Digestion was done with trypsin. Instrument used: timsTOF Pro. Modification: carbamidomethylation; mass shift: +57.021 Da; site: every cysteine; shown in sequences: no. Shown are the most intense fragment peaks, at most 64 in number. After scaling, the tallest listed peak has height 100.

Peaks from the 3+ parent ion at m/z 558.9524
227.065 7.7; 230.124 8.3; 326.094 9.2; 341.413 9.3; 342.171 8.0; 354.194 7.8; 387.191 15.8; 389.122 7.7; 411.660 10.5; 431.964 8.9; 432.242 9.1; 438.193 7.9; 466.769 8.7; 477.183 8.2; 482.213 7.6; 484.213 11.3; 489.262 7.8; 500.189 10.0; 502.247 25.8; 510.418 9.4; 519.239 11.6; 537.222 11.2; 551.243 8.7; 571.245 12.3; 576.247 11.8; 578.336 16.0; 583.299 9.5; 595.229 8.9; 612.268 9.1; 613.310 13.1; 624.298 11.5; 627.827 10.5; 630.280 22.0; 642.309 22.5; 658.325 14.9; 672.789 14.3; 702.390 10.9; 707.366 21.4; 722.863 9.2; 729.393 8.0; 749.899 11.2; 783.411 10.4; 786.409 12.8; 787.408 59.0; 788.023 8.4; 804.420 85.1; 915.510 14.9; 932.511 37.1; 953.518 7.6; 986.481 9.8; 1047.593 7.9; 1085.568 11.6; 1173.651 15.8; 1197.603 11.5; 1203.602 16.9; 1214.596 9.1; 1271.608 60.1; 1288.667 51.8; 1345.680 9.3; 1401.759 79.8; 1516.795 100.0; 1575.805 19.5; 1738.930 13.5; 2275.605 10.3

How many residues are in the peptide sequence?
Length: 16 residues.

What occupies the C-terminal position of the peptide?
K (lysine).

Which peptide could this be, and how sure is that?
TGDLDQIKPAFGEVGK, secure

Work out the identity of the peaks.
[(1516.795, "y14"), (804.420, "y8"), (1401.759, "y13"), (787.408, "y15(2+)"), (1288.667, "y12"), (932.511, "y9"), (707.366, "y7"), (1173.651, "y11"), (613.310, "b12-H2O(2+)"), (786.409, "y8-H2O"), (749.899, "y14-H2O(2+)"), (432.242, "y4"), (489.262, "y5")]

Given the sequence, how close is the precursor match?
m/z (calc) = 558.9614; error = -16.1 ppm.

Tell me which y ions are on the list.
y4, y5, y7, y8, y9, y11, y12, y13, y14 and y15.

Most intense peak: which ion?
Ion: y14. m/z: 1516.795. Corresponds to the last 14 residues (DLDQIKPAFGEVGK), charge 1+.